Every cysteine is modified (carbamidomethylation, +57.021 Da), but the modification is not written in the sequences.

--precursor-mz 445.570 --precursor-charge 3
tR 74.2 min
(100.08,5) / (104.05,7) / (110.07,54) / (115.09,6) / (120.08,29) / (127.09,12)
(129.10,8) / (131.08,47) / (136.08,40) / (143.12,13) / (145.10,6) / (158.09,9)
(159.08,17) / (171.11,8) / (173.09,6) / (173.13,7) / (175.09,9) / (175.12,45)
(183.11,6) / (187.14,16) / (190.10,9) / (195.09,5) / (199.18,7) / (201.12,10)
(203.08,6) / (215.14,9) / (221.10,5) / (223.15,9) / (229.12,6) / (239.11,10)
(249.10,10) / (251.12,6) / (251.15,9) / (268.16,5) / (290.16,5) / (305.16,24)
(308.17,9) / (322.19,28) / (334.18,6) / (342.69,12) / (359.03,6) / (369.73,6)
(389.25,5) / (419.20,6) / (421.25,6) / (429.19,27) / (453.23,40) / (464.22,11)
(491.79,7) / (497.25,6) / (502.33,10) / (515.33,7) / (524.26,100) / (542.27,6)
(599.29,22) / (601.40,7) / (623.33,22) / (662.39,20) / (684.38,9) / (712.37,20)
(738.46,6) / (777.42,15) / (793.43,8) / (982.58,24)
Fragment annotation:
y1+ +R 175.12
y2+ +F 322.19
y3+ +M 453.23
y4+ +A 524.26
y5+ +V 623.33
y7+ +GL 793.43
b3+ +YQH 429.19
b4+ +I 542.27
b5+ +G 599.29
b6+ +L 712.37
y1-NH3+ 158.09
y2-NH3+ 305.16
a6+ 684.38
int. IG-CO 143.12
int. IG 171.11
int. AM-CO 175.09
int. AM 203.08
int. HI-CO 223.15
int. HI 251.15
int. HIG 308.17
int. HIGL 421.25
immonium M 104.05
immonium H 110.07
immonium F 120.08
immonium Y 136.08
Top candidate: YQHIGLVAMFR
Estimated confidence: almost certain, 99%
Mods: none
Calculated mass: 1333.6965 Da
Matched intensity: 60%
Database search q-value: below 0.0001
Taxon: Homo sapiens
Observed mass: 1333.688 Da
Order taken from the database: Y1-H3

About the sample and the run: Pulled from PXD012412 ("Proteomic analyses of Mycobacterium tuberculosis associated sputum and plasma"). The study covers Mycobacterium tuberculosis and Homo sapiens. Conditions of this sample: extract: FASP tryptic digest. Digestion protease: trypsin. Setup: Q Exactive, HCD.